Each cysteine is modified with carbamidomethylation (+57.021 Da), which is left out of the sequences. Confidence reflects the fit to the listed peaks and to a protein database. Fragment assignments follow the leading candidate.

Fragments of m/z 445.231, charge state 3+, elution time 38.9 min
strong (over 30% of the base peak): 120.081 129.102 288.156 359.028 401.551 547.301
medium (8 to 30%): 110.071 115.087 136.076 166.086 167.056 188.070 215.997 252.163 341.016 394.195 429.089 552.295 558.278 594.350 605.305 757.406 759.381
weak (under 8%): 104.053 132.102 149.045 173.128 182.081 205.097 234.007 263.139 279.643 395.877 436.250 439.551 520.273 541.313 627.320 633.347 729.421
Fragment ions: imm M = 104.053, imm F = 120.081, b4-NH3++ = 279.643, b4++ = 288.156, b6++ = 394.195, parent-NH3+++ = 439.551, b8-NH3++ = 520.273, y4 = 547.301, b4-NH3 = 558.278, y6 = 759.381
Match: RFRDPDLRQM, probability 60%
Observed mass: 1332.671 Da

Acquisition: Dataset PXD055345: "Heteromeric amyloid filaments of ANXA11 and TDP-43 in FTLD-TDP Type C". Organism of origin: Homo sapiens. Conditions of this sample: material: prefrontal cortex, sarkosyl-insoluble filament extract; clinical group: FTLD-TDP type C; extract: sarkosyl-insoluble, chymotrypsin digest; fraction: 3. Digestion was done with chymotrypsin. MS instrument: Q Exactive Plus | fragmentation: HCD.